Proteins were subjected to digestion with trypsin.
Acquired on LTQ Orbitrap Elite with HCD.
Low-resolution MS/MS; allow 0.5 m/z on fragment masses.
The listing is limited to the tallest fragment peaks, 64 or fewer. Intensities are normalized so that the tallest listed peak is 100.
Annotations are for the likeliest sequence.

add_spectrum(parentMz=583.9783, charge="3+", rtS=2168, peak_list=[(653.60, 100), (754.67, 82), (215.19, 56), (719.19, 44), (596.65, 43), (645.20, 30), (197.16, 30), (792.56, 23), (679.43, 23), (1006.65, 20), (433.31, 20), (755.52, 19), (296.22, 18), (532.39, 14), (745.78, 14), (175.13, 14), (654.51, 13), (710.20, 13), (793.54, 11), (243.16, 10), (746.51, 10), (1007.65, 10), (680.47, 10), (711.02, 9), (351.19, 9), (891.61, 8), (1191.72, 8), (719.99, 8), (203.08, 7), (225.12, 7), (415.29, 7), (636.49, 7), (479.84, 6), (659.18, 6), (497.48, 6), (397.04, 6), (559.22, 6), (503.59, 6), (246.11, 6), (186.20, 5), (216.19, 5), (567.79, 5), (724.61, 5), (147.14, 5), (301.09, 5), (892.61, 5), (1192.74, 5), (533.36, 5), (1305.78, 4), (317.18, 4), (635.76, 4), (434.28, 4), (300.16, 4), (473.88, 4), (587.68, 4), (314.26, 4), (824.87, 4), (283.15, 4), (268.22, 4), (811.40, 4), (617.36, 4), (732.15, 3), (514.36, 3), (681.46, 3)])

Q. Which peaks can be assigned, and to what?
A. y1 +K 147.14, y4 +GTK 433.31, y5 +V 532.39, y6 +F 679.43, y7 +L 792.56, y8 +V 891.61, y9 +D 1006.65, y10^2+ +Q 567.79, y11 +G 1191.72, y11^2+ 596.65, y12 +N 1305.78, y12^2+ 653.60, y13^2+ +M 719.19, y14^2+ +A 754.67, b2 +EI 243.16, b3 +A 314.26, b5 +MN 559.22, y4-18 415.29, y5-18 514.36, b2-18 225.12, b3-18 296.22, a2 215.19, y4 13C 434.28, y5 13C 533.36, y6 13C 680.47, y7 13C 793.54, y8 13C 892.61, y9 13C 1007.65, y11 13C 1192.74

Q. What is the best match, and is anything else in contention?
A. EIAMNGQDVLFVGTKK [almost certain]

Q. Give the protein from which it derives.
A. Small ribosomal subunit protein uS2 (rpsB, B8I6D2, Ruminiclostridium cellulolyticum), residues 59 to 74.

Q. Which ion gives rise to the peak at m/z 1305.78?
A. m/z 1305.78 is assigned as y12, that is, the last 12 residues (NGQDVLFVGTKK), charge 1+.

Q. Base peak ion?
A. The peak at m/z 653.60 is assigned to y12^2+, which represents the last 12 residues (NGQDVLFVGTKK), charge 2+.